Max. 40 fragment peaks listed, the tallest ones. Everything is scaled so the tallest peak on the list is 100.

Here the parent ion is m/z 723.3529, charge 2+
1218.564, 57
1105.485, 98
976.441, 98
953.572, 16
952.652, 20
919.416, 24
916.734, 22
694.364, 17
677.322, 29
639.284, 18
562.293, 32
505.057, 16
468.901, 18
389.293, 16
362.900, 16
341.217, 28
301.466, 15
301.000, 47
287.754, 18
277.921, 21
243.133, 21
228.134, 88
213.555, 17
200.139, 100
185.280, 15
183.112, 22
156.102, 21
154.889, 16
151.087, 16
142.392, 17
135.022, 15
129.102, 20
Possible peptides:
- NIIEGNQDSVNSR, near certain, 99%
Mods: none | Formula: C57H96N20O24 | Calculated mass: 1444.6906 Da | Precursor neutral mass: 1444.691 Da | Peptide ends: one end was not made by the enzyme
Ions assigned:
1218.564, 57 = y11
1105.485, 98 = y10
976.441, 98 = y9
953.572, 16 = unknown
952.652, 20 = unknown
919.416, 24 = y8
916.734, 22 = unknown
694.364, 17 = unknown
677.322, 29 = y6
639.284, 18 = unknown
562.293, 32 = y5
505.057, 16 = unknown
468.901, 18 = unknown
389.293, 16 = unknown
362.900, 16 = unknown
341.217, 28 = b3
301.466, 15 = unknown
301.000, 47 = unknown
287.754, 18 = unknown
277.921, 21 = unknown
243.133, 21 = int(IE)
228.134, 88 = b2
213.555, 17 = unknown
200.139, 100 = a2
185.280, 15 = unknown
183.112, 22 = unknown
156.102, 21 = unknown
154.889, 16 = unknown
151.087, 16 = unknown
142.392, 17 = unknown
135.022, 15 = unknown
129.102, 20 = unknown

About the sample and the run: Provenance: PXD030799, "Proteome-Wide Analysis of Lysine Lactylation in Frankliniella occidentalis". Sample source (organism): Frankliniella sp. BIOUG14947-G11. Sample conditions: material: whole insect; extract: anti-lactyllysine immunoaffinity enrichment. Proteolysis: trypsin. Run on Q Exactive HF, fragmented with HCD.